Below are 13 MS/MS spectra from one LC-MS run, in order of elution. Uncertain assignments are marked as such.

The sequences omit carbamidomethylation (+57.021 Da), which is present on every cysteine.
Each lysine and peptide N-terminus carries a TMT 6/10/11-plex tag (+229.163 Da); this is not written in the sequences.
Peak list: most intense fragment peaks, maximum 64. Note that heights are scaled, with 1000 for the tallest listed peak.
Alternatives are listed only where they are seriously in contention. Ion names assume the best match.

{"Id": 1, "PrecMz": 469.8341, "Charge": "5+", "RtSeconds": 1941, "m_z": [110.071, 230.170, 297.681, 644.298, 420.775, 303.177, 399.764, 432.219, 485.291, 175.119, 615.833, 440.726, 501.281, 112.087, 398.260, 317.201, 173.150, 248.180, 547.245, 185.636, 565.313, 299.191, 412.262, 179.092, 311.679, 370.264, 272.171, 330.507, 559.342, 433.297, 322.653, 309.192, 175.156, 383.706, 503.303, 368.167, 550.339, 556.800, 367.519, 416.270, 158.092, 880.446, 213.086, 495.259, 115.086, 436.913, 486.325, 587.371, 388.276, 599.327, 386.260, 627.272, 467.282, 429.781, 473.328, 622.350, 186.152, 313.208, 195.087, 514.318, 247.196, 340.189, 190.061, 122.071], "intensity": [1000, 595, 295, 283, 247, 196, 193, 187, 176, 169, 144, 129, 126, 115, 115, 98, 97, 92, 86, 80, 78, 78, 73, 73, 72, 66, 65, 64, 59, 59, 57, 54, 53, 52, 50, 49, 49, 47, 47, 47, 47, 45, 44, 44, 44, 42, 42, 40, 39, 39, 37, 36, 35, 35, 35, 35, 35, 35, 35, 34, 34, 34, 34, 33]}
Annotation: {"y1 +R": 175.119, "y2 +Q": 303.177, "y3 +E": 432.219, "y4 +D": 547.245, "y5 +P": 644.298, "y5++": 322.653, "y6++ +K": 501.281, "y7++ +Q": 565.313, "y8++ +T": 615.833, "b1 +S": 317.201, "b2 +V": 416.270, "y1-NH3": 158.092, "y5-NH3": 627.272, "y7-NH3++": 556.800, "b2-H2O": 398.260, "b3-H3PO4": 485.291, "b4-H3PO4": 622.350, "b4-H3PO4++": 311.679, "b5-H3PO4++": 340.189, "b6-H3PO4++": 383.706, "b7-H3PO4": 880.446, "b7-H3PO4++": 440.726, "a2": 388.276, "int HG": 195.087, "int PD": 213.086, "int QK": 486.325, "int TQK": 587.371, "immonium H": 110.071, "immonium R-NH3": 112.087, "whole tag": 230.170}
What it could be: {"SVS[Phospho]HGSNHTQKPDEQR": "strong, 85%", "SVSHGS[Phospho]NHTQKPDEQR": "very weak, 10%"}
Modified residues: phosphorylation on S3 | Theoretical neutral mass: 2344.1327 Da | Intensity explained: 64% | Species: Homo sapiens | Measured neutral mass: 2344.134 Da

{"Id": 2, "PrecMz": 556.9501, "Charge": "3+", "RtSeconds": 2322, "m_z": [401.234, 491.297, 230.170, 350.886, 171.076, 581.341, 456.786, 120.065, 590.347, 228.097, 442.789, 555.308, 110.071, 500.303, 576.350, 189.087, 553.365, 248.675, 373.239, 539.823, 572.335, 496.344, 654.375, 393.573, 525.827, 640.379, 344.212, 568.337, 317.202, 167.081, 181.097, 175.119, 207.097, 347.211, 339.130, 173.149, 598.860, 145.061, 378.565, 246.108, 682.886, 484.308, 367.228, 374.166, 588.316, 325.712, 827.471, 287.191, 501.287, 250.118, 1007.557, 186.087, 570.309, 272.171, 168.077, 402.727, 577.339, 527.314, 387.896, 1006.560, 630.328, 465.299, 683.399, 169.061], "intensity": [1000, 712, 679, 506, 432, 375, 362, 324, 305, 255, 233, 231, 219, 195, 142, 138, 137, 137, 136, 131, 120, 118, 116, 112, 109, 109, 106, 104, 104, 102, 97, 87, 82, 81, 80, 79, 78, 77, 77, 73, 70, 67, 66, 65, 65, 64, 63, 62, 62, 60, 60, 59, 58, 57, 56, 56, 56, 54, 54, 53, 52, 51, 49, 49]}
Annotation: {"y1 +T": 120.065, "y2 +S": 207.097, "b1 +G": 287.191, "b2 +G": 344.212, "b3 +G": 401.234, "b5 +PG": 555.308, "b6++ +K": 456.786, "y2-H2O": 189.087, "y3-H2O": 246.108, "y4-H2O": 374.166, "b7-H3PO4++": 491.297, "b8-H3PO4++": 539.823, "b9-H3PO4++": 590.347, "b9-H2O++": 630.328, "b10-H3PO4++": 654.375, "b11-H3PO4++": 682.886, "a3": 373.239, "a5": 527.314, "whole tag": 230.170}
What it could be: {"GGGPGKS[Phospho]PTQGST": "very strong, 98%"}
Modified residues: phosphorylation on S7 | Theoretical neutral mass: 1667.8286 Da | Intensity explained: 47% | Species: Homo sapiens | Measured neutral mass: 1667.828 Da

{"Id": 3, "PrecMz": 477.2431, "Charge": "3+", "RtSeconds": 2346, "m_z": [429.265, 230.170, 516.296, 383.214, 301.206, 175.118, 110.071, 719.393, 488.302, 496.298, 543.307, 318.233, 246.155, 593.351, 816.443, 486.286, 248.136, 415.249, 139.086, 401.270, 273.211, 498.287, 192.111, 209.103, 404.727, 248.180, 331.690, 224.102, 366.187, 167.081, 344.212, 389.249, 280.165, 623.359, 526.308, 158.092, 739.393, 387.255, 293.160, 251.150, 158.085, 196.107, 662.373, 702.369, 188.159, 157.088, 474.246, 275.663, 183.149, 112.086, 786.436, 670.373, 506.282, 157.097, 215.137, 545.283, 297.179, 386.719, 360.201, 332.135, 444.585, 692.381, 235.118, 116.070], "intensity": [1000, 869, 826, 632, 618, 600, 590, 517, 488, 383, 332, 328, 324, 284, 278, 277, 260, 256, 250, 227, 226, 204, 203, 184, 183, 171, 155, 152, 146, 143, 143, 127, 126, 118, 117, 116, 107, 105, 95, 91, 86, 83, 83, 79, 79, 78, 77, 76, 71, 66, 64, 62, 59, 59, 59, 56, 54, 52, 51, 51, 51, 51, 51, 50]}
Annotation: {"y1 +R": 175.118, "y2 +A": 246.155, "y3 +H": 383.214, "y3++": 192.111, "y4 +L": 496.298, "y5 +P": 593.351, "y5++": 297.179, "b1 +A": 301.206, "b2 +Q": 429.265, "b3 +S": 516.296, "b5 +PG": 670.373, "y1-NH3": 158.092, "y3-NH3": 366.187, "y6-H3PO4": 662.373, "y6-H3PO4++": 331.690, "y7-H3PO4": 719.393, "y7-H3PO4++": 360.201, "y8-H3PO4": 816.443, "b3-H2O": 498.287, "b6-H3PO4": 739.393, "a1": 273.211, "a2": 401.270, "a3": 488.302, "precursor-H3PO4+++": 444.585, "int HA": 209.103, "int LH": 251.150, "immonium H": 110.071, "immonium R-NH3": 112.086, "whole tag": 230.170}
What it could be: {"AQSPGS[Phospho]PLHAR": "very strong, 99%"}
Modified residues: phosphorylation on S6 | Theoretical neutral mass: 1428.7078 Da | Intensity explained: 68% | Species: Homo sapiens | Measured neutral mass: 1428.707 Da

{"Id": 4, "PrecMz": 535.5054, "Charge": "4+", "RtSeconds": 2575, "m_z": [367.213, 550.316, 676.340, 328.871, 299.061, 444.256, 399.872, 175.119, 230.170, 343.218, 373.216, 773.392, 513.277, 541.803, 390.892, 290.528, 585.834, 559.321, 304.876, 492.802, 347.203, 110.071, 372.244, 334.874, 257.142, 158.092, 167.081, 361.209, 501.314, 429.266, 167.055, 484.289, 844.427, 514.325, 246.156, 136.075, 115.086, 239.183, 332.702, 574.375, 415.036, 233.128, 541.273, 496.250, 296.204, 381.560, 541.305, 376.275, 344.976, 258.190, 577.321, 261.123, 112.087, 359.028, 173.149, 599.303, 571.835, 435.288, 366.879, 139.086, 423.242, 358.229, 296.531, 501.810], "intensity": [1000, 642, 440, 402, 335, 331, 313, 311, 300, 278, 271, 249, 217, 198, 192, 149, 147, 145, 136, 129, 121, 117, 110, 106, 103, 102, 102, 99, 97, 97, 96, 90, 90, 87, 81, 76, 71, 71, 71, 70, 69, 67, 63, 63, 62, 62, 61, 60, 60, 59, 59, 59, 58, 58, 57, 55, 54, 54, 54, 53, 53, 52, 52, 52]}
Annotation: {"y1 +R": 175.119, "y2 +A": 246.156, "y3 +T": 347.203, "y4 +P": 444.256, "b6++": 599.303, "b6+++": 399.872, "y1-NH3": 158.092, "y5-H3PO4": 513.277, "y5-H3PO4++": 257.142, "y6-H3PO4": 676.340, "y7-H3PO4": 773.392, "y8-H3PO4": 844.427, "b4-H3PO4++": 435.288, "b5-H3PO4++": 492.802, "b6-H3PO4++": 550.316, "b7-H3PO4++": 585.834, "immonium R-NH3": 112.087, "immonium Y": 136.075, "whole tag": 230.170}
What it could be: {"RKGS[Phospho]DDAPYS[Phospho]PTAR": "very strong, 99%"}
Modified residues: phosphorylation on S4 and phosphorylation on S10 | Theoretical neutral mass: 2137.9964 Da | Intensity explained: 40% | Species: Homo sapiens | Measured neutral mass: 2137.992 Da

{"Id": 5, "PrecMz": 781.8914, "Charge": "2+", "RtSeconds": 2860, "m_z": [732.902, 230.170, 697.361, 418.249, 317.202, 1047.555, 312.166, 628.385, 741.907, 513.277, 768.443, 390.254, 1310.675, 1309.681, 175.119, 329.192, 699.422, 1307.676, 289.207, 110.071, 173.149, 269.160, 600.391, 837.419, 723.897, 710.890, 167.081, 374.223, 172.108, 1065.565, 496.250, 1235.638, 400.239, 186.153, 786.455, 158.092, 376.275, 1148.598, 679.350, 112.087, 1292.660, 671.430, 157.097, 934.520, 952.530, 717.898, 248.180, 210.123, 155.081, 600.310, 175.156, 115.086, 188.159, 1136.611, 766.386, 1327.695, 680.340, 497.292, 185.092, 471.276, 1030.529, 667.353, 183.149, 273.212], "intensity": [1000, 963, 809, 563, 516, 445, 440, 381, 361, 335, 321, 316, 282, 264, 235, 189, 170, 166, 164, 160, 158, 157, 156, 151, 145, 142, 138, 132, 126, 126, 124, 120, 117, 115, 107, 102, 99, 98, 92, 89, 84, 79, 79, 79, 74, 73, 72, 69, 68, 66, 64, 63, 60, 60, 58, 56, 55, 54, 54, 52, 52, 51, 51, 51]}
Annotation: {"y1 +R": 175.119, "y3 +PG": 329.192, "y5 +PS": 513.277, "y6 +S": 600.310, "y7 +P": 697.361, "b1 +S": 317.202, "b2 +T": 418.249, "b4 +PL": 628.385, "b5 +A": 699.422, "y1-NH3": 158.092, "y3-NH3": 312.166, "y5-NH3": 496.250, "y7-H2O": 679.350, "y7-NH3": 680.340, "y8-H3PO4": 766.386, "y9-H3PO4": 837.419, "y11-H3PO4": 1047.555, "y12-H3PO4": 1148.598, "b2-H2O": 400.239, "b3-H2O": 497.292, "b6-H3PO4": 768.443, "b8-H3PO4": 952.530, "b10-H3PO4": 1136.611, "a1": 289.207, "a2": 390.254, "a4": 600.391, "a5": 671.430, "precursor-H3PO4++": 732.902, "int PG": 155.081, "int PS-CO": 157.097, "int PS-H2O": 167.081, "int PS": 185.092, "immonium R-NH3": 112.087, "whole tag": 230.170}
What it could be: {"STPLAS[Phospho]PSPSPGR": "very strong, 98%"}
Modified residues: phosphorylation on S6 | Theoretical neutral mass: 1561.7704 Da | Intensity explained: 71% | Species: Homo sapiens | Measured neutral mass: 1561.768 Da

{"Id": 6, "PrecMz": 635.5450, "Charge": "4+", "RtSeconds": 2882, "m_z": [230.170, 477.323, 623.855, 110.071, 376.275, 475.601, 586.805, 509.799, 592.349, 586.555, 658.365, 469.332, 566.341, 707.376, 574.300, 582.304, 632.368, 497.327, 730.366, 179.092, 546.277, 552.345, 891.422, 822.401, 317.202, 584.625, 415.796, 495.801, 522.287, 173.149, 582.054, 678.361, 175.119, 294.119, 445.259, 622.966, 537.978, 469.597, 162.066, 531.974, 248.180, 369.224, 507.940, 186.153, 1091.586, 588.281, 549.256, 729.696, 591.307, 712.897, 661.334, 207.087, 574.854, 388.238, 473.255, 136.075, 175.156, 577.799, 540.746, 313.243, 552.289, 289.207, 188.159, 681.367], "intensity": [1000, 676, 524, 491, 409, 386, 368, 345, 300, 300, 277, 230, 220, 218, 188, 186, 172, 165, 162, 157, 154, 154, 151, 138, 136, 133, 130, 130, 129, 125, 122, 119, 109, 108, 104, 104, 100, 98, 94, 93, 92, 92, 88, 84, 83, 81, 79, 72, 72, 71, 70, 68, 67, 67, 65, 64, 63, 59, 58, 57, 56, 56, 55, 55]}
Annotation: {"y1 +K": 376.275, "y2 +T": 477.323, "y3 +D": 592.349, "y4 +D": 707.376, "y5 +D": 822.401, "b1 +S": 317.202, "b2 +A": 388.238, "b3 +G": 445.259, "b4 +E": 574.300, "b5 +S": 661.334, "b6++ +K": 509.799, "b7++ +L": 566.341, "b8++ +D": 623.855, "y6-H3PO4": 891.422, "b9-H3PO4++": 658.365, "a1": 289.207, "immonium H": 110.071, "whole tag": 230.170}
What it could be: {"SAGESKLDS[Phospho]HS[Phospho]DDDTK": "very strong, 99%"}
Modified residues: phosphorylation on S9 and phosphorylation on S11 | Theoretical neutral mass: 2538.1497 Da | Intensity explained: 49% | Species: Homo sapiens | Measured neutral mass: 2538.151 Da

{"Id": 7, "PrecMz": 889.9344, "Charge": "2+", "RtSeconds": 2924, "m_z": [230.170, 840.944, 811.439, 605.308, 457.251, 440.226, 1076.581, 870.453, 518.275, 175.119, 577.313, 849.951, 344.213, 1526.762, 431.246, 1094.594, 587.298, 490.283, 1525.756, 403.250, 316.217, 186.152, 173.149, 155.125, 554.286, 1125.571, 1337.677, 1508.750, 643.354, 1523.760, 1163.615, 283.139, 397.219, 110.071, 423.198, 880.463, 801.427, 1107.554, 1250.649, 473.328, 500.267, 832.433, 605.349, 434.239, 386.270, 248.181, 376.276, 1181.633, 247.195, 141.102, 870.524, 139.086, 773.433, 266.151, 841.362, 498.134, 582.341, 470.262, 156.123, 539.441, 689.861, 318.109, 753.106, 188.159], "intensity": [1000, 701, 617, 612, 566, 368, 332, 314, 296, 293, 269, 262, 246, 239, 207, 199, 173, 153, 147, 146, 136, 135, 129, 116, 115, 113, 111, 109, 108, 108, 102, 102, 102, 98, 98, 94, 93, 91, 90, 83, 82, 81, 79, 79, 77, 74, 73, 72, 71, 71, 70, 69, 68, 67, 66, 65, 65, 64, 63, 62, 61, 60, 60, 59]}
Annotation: {"y1 +R": 175.119, "y4 +PGQ": 457.251, "y6 +SV": 643.354, "y8 +PA": 811.439, "b1 +N": 344.213, "b2 +S": 431.246, "b3 +S": 518.275, "b4 +S": 605.308, "b6 +PV": 801.427, "y4-NH3": 440.226, "y8-H2O++": 397.219, "y9-H3PO4": 880.463, "y11-H3PO4": 1076.581, "y12-H3PO4": 1163.615, "y13-H3PO4": 1250.649, "y14-H3PO4": 1337.677, "b3-H2O": 500.267, "b4-H2O": 587.298, "b7-H3PO4": 870.453, "b10-H3PO4": 1125.571, "a1": 316.217, "a2": 403.250, "a3": 490.283, "a4": 577.313, "a6": 773.433, "precursor-H3PO4++": 840.944, "int PGQ": 283.139, "whole tag": 230.170}
What it could be: {"NSSSPVS[Phospho]PASVPGQR": "very strong, 99%"}
Modified residues: phosphorylation on S7 | Theoretical neutral mass: 1777.8563 Da | Intensity explained: 69% | Species: Homo sapiens | Measured neutral mass: 1777.854 Da

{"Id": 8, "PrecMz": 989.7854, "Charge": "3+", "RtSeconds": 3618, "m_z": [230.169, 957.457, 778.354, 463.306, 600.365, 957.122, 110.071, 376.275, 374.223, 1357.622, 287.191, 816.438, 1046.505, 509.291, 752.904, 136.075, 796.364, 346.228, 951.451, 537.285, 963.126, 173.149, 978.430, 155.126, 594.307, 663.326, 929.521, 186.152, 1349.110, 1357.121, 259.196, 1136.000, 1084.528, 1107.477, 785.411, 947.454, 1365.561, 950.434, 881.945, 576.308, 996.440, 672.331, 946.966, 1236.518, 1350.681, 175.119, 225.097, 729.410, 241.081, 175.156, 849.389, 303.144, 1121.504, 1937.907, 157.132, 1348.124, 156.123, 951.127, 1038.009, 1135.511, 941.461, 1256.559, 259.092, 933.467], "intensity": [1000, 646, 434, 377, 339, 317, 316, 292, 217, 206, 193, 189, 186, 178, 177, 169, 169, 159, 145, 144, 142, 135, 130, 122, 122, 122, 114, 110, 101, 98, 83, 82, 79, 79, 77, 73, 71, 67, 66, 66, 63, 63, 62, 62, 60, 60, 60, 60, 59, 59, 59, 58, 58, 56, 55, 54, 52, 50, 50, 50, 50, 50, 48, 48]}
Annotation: {"y1 +K": 376.275, "y2 +S": 463.306, "y3 +H": 600.365, "y4 +E": 729.410, "y5 +S": 816.438, "y6 +L": 929.521, "y10++": 752.904, "y12++ +EE": 881.945, "y15++ +AEE": 1046.505, "b1 +G": 287.191, "b2 +S": 374.223, "b3 +Y": 537.285, "b4 +G": 594.307, "b5-H3PO4": 663.326, "b6-H3PO4": 778.354, "b7-H3PO4": 849.389, "b8-H3PO4": 978.430, "b9-H3PO4": 1107.477, "b10-H3PO4": 1236.518, "b11-H3PO4": 1365.561, "b18-H3PO4++": 1135.511, "a1": 259.196, "a2": 346.228, "a3": 509.291, "precursor-H3PO4+++": 957.122, "int HS": 225.097, "int EE-H2O": 241.081, "int EE": 259.092, "immonium H": 110.071, "immonium Y": 136.075, "whole tag": 230.169, "precursor-H3PO4+++ isotope": 957.457}
What it could be: {"GSYGS[Phospho]DAEEEEYRQQLSEHSK": "very strong, 99%"}
Modified residues: phosphorylation on S5 | Theoretical neutral mass: 2966.3337 Da | Intensity explained: 71% | Species: Homo sapiens | Measured neutral mass: 2966.334 Da

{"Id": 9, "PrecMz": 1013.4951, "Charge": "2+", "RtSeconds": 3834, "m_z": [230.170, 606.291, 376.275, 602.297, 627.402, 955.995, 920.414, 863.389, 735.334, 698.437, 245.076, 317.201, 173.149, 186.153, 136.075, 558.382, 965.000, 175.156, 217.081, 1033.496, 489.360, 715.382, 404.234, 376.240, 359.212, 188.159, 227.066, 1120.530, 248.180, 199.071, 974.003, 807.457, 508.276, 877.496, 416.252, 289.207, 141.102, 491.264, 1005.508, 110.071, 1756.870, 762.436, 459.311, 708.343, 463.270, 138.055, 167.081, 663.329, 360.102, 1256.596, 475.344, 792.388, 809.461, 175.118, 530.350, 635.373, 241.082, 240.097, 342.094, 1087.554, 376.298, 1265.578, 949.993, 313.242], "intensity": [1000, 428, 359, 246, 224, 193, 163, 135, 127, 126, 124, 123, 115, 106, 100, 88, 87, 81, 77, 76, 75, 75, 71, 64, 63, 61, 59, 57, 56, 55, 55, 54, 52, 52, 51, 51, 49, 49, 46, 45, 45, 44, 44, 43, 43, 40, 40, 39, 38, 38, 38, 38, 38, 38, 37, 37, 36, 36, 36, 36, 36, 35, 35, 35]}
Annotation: {"y1 +K": 376.275, "y2 +L": 489.360, "b1 +S": 317.201, "b2 +S": 404.234, "b3 +S": 491.264, "b4 +D": 606.291, "b5 +E": 735.334, "b6 +Q": 863.389, "b7 +G": 920.414, "b8 +L": 1033.496, "b9 +S": 1120.530, "y3-H3PO4": 558.382, "b10-H2O": 1265.578, "a1": 289.207, "a2": 376.240, "a3": 463.270, "a8": 1005.508, "immonium Y": 136.075, "whole tag": 230.170}
What it could be: {"SSSDEQGLSYSS[Phospho]LK": "moderate, 80%", "SSSDEQGLSYS[Phospho]SLK": "very weak, 15%"}
Species: Homo sapiens | Measured neutral mass: 2024.976 Da

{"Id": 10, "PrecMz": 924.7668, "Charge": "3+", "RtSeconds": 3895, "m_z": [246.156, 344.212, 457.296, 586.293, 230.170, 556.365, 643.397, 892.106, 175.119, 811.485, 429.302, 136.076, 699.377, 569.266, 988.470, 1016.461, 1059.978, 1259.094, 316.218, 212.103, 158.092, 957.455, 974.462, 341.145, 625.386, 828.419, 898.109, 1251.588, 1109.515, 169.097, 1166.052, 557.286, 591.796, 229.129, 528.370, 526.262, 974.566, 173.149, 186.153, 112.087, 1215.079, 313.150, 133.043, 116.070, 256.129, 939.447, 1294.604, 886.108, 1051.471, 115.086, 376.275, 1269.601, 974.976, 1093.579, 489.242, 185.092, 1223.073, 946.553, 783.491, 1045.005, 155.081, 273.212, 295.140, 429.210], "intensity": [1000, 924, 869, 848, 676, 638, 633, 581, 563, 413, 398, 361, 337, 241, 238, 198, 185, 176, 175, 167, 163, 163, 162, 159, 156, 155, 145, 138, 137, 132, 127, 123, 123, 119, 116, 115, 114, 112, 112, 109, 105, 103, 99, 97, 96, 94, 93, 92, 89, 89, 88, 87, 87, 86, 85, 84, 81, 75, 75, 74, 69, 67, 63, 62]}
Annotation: {"y1 +R": 175.119, "y2 +A": 246.156, "y5 +GGE": 489.242, "y6 +P": 586.293, "y7 +I": 699.377, "y8 +E": 828.419, "y9 +E": 957.455, "y10++ +R": 557.286, "b1 +N": 344.212, "b2 +L": 457.296, "b3 +V": 556.365, "b4 +S": 643.397, "b6 +PA": 811.485, "y1-NH3": 158.092, "y2-NH3": 229.129, "y6-NH3": 569.266, "y9-H2O": 939.447, "y11-H3PO4++": 591.796, "y18-H3PO4++": 1016.461, "y19-H3PO4++": 1059.978, "y20-H3PO4++": 1109.515, "y21-H3PO4++": 1166.052, "b4-H2O": 625.386, "b15-H3PO4++": 988.470, "b16-H3PO4++": 1045.005, "b20-H3PO4++": 1215.079, "a1": 316.218, "a2": 429.302, "a3": 528.370, "a6": 783.491, "precursor-H3PO4+++": 892.106, "int PG": 155.081, "int PA": 169.097, "int SP": 185.092, "int PGG": 212.103, "int SPA": 256.129, "int PGGE": 341.145, "immonium R-NH3": 112.087, "immonium C(cam)": 133.043, "immonium Y": 136.076, "whole tag": 230.170}
What it could be: {"NLVSPAYCTQES[Phospho]REEIPGGEAR": "strong, 95%"}
Modified residues: phosphorylation on S12 | Theoretical neutral mass: 2771.2789 Da | Intensity explained: 84% | Species: Homo sapiens | Measured neutral mass: 2771.279 Da

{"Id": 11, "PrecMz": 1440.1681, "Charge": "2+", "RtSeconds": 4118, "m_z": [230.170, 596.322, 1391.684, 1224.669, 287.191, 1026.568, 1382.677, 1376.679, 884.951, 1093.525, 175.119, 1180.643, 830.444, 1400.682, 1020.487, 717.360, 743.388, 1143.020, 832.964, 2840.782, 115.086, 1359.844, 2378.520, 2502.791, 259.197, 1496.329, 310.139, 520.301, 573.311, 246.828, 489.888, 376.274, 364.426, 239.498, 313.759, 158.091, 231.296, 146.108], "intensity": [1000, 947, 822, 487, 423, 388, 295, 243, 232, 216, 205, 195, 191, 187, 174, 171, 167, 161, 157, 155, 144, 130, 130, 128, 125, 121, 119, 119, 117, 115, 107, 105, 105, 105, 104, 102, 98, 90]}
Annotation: {"y1 +R": 175.119, "y7": 573.311, "y9 +GS": 717.360, "y10 +L": 830.444, "y12 +PV": 1026.568, "y14 +PT": 1224.669, "b1 +G": 287.191, "b4 +PPD": 596.322, "b5 +F": 743.388, "y1-NH3": 158.091, "y22-H3PO4++": 1093.525, "a1": 259.197, "int PPD": 310.139, "whole tag": 230.170}
What it could be: {"GPPDFSS[Phospho]DEEREPTPVLGSGAAAAGR": "weak, 60%", "GPPDFS[Phospho]SDEEREPTPVLGSGAAAAGR": "very weak, 25%", "something unlisted": "very weak, 15%"}
Species: Homo sapiens | Measured neutral mass: 2878.322 Da

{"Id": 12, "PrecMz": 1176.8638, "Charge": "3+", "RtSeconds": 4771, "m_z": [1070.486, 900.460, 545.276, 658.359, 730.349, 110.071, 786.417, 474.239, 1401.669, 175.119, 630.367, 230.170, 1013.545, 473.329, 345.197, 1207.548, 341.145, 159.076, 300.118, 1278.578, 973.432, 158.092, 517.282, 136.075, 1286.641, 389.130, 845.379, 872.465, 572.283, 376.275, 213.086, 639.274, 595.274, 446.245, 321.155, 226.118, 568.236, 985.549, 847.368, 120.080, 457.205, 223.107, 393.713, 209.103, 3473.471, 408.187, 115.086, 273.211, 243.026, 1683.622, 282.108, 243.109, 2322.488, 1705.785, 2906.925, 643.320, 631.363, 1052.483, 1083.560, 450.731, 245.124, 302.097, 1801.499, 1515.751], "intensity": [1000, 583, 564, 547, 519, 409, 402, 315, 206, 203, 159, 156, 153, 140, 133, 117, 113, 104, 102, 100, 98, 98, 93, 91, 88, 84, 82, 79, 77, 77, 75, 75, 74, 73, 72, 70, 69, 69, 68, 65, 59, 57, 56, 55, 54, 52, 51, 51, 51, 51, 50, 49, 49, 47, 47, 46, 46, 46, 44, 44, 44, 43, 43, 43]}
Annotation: {"y1 +R": 175.119, "y4 +FSY": 572.283, "y5 +A": 643.320, "y6 +S": 730.349, "y7 +D": 845.379, "y8 +Q": 973.432, "y9 +P": 1070.486, "y10 +H": 1207.548, "y11 +A": 1278.578, "b1 +D": 345.197, "b2 +E": 474.239, "b3 +A": 545.276, "b4 +L": 658.359, "b5 +Q": 786.417, "b6 +N": 900.460, "b7 +I": 1013.545, "b10 +SAD": 1286.641, "b11 +D": 1401.669, "y1-NH3": 158.092, "y2-NH3": 321.155, "y3-NH3": 408.187, "y9-H2O": 1052.483, "y10-H2O++": 595.274, "b8-NH3": 1083.560, "a2": 446.245, "a3": 517.282, "a4": 630.367, "a6": 872.465, "a7": 985.549, "int SA": 159.076, "int AH": 209.103, "int PD": 213.086, "int PQ": 226.118, "int QN": 243.109, "int ADD": 302.097, "int PQD": 341.145, "int SADD": 389.130, "immonium H": 110.071, "immonium F": 120.080, "immonium Y": 136.075, "whole tag": 230.170}
What it could be: {"DEALQNISADDLPDS[Phospho]ASQAAHPQDSAFSYR": "weak, 50%", "DEALQNISADDLPDSAS[Phospho]QAAHPQDSAFSYR": "weak, 45%"}
Species: Homo sapiens | Measured neutral mass: 3527.570 Da

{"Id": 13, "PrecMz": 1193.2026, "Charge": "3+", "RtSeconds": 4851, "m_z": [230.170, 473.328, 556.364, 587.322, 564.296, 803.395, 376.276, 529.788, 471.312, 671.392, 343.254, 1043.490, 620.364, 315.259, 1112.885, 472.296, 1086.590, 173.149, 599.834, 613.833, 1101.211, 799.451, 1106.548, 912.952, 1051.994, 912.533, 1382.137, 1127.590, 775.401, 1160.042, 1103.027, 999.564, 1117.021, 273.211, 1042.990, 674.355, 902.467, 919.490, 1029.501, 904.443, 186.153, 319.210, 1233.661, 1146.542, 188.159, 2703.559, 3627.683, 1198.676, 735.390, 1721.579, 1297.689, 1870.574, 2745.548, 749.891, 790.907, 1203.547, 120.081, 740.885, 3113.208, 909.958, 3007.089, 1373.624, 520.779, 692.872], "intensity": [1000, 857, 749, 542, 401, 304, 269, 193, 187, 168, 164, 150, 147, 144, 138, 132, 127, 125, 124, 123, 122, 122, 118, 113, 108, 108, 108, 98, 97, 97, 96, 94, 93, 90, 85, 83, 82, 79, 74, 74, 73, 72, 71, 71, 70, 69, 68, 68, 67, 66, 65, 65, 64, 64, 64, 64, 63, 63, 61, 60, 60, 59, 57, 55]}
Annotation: {"y1 +K": 376.276, "y2 +P": 473.328, "y3 +M[Oxidation]": 620.364, "y4 +D": 735.390, "b1 +L": 343.254, "b2 +E": 472.296, "b3 +D": 587.322, "b4 +S": 674.355, "b5 +E": 803.395, "b6 +V": 902.467, "b7++ +R": 529.788, "y3-CH4SO": 556.364, "y4-CH4SO": 671.392, "y5-CH4SO": 799.451, "y6-CH4SO": 912.533, "b7-H2O++": 520.779, "b8-H3PO4": 1127.590, "b8-H3PO4++": 564.296, "b9-H3PO4++": 613.833, "b10-H3PO4": 1297.689, "b11-H3PO4++": 692.872, "b12-H3PO4++": 749.891, "b17-H3PO4++": 1051.994, "a1": 315.259, "a5": 775.401, "immonium F": 120.081, "whole tag": 230.170}
What it could be: {"LEDSEVRS[Phospho]VASNQSEMEFSS[Phospho]LQDM[Oxidation]PK": "weak, 50%", "LEDSEVRS[Phospho]VASNQSEMEFS[Phospho]SLQDM[Oxidation]PK": "weak, 45%"}
Species: Homo sapiens | Measured neutral mass: 3576.586 Da

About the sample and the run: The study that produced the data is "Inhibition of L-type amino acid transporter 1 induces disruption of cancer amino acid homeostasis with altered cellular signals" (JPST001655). The analysed material came from Homo sapiens. Protein cleavage by trypsin. Spectra from Q Exactive.